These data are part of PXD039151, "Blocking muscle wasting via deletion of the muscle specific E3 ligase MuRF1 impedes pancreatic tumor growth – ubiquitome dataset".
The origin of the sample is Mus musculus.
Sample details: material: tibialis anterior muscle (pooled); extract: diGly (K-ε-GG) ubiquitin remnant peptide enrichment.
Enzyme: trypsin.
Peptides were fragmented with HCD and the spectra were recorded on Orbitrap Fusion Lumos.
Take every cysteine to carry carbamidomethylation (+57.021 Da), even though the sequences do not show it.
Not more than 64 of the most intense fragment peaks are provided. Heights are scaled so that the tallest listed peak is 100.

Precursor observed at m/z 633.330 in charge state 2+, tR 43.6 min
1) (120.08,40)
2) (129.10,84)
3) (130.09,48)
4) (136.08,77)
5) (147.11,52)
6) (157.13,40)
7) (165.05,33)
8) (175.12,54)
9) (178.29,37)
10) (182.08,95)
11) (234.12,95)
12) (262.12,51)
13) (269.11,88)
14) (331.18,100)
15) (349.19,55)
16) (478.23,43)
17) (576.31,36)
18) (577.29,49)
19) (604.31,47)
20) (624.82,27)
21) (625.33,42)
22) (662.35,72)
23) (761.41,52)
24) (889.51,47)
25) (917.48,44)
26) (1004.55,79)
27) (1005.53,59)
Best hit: NFDKVLAEW[+15.9949]K
Estimated probability: 90%
Formula: C59H88N14O17
Calculated mass: 1264.6452 Da
Intensity explained: 66%
Measured neutral mass: 1264.645 Da
Fragment ions:
ion	m/z
y1	147.11
y2	349.19
y3	478.23
y5	662.35
y6	761.41
y7	889.51
y8	1004.55
y9²⁺	576.31
b2	262.12
b5	604.31
b8	917.48
y1-H2O	129.10
y1-NH3	130.09
y2-H2O	331.18
a2	234.12
precursor-NH3²⁺	624.82
imm(F)	120.08
precursor-NH3²⁺ isotope	625.33